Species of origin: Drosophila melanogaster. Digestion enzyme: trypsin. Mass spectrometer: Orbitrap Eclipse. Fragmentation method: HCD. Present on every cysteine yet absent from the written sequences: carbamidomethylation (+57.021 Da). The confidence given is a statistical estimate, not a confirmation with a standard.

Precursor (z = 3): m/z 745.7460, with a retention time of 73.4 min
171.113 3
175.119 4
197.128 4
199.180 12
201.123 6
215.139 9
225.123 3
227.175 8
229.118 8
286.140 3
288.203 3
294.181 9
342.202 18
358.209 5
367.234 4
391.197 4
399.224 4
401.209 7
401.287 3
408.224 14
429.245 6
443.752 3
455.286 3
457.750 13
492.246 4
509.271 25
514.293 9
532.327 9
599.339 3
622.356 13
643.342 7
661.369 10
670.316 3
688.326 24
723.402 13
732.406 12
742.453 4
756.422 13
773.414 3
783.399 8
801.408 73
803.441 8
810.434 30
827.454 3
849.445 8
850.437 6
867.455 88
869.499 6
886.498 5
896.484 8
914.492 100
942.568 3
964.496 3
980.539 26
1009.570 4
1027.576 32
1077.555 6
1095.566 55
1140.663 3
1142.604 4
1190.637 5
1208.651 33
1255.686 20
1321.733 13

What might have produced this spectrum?
#1 SAKAASGDLIIIDLGSTLTNFK 99%

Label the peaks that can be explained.
* 294.181 = y2
* 408.224 = y3
* 509.271 = y4
* 622.356 = y5
* 723.402 = y6
* 810.434 = y7
* 867.455 = y8
* 980.539 = y9
* 1095.566 = y10
* 1208.651 = y11
* 1321.733 = y12
* 661.369 = y12++
* 358.209 = b4
* 429.245 = b5
* 688.326 = b8
* 801.408 = b9
* 401.209 = b9++
* 914.492 = b10
* 457.750 = b10++
* 1027.576 = b11
* 514.293 = b11++
* 1140.663 = b12
* 1255.686 = b13
* 391.197 = y3-NH3
* 492.246 = y4-NH3
* 849.445 = y8-H2O
* 1077.555 = y10-H2O
* 1190.637 = y11-H2O
* 670.316 = b8-H2O
* 783.399 = b9-H2O
* 896.484 = b10-H2O
* 1009.570 = b11-H2O
* 773.414 = a9
* 886.498 = a10
* 171.113 = internal-LG
* 197.128 = internal-TL-H2O
* 199.180 = internal-LI-CO
* 201.123 = internal-DL-CO
* 215.139 = internal-TL
* 227.175 = internal-LI
* 229.118 = internal-DL
* 286.140 = internal-GDL
* 342.202 = internal-DLI
* 399.224 = internal-GDLI
* 455.286 = internal-DLII
Likely co-fragmented peptide: ELGITESFAVKRQVLMSASEAAEMILR, charge 4, m/z 745.65; its peaks: y1 175.119, y2 288.203, y3 401.287, y4 532.327, y6 732.406, y7 803.441